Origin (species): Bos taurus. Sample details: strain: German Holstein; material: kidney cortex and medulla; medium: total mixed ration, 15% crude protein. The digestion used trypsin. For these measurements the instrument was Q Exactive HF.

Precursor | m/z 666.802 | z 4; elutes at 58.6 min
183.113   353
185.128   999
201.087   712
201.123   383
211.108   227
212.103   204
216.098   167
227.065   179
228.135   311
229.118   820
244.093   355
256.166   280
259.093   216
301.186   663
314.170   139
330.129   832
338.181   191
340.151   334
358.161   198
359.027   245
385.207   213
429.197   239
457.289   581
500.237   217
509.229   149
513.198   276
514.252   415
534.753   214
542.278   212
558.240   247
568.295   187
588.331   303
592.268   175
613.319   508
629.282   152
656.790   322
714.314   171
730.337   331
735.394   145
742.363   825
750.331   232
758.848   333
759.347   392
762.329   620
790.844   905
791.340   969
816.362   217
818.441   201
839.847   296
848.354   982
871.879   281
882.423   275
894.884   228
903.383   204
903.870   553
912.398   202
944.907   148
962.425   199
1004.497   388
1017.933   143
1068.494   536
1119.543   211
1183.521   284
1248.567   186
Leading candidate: ALAEEVEVQDGPNEDGEM(ox)FMRPGK - near certain
PTMs: oxidation on M18 | Molecular formula: C111H174N30O42S2 | Share of listed intensity explained: 82% | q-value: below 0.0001 | Taxon: Bos taurus
Assignments: 301.186 is y3 +PGK | 457.289 is y4 +R | 588.331 is y5 +M | 735.394 is y6 +F | 882.423 is y7 +M(ox) | 1068.494 is y9 +GE | 534.753 is y9^2 | 1183.521 is y10 +D | 592.268 is y10^2 | 656.790 is y11^2 +E | 762.329 is y13^2 +PN | 790.844 is y14^2 +G | 848.354 is y15^2 +D | 912.398 is y16^2 +Q | 185.128 is b2 +AL | 256.166 is b3 +A | 385.207 is b4 +E | 514.252 is b5 +E | 613.319 is b6 +V | 742.363 is b7 +E | 1004.497 is y9-CH4SO | 1248.567 is y11-CH4SO | 730.337 is y13-CH4SO^2 | 758.848 is y14-CH4SO^2 | 816.362 is y15-CH4SO^2 | 839.847 is y15-NH3^2 | 903.383 is y16-H2O^2 | 903.870 is y16-NH3^2 | 1017.933 is y18-NH3^2 | 201.087 is int(AE) | 201.123 is int(EV-CO) | 211.108 is int(EV-H2O) | 212.103 is int(PN) | 216.098 is int(QD-CO) | 228.135 is int(VQ) | 229.118 is int(EV) | 244.093 is int(QD) | 259.093 is int(EE) | 314.170 is int(LAE) | 330.129 is int(AEE) | 340.151 is int(EEV-H2O) | 358.161 is int(EEV) | 429.197 is int(AEEV) | 759.347 is y14-CH4SO^2 13C | 791.340 is y14^2 13C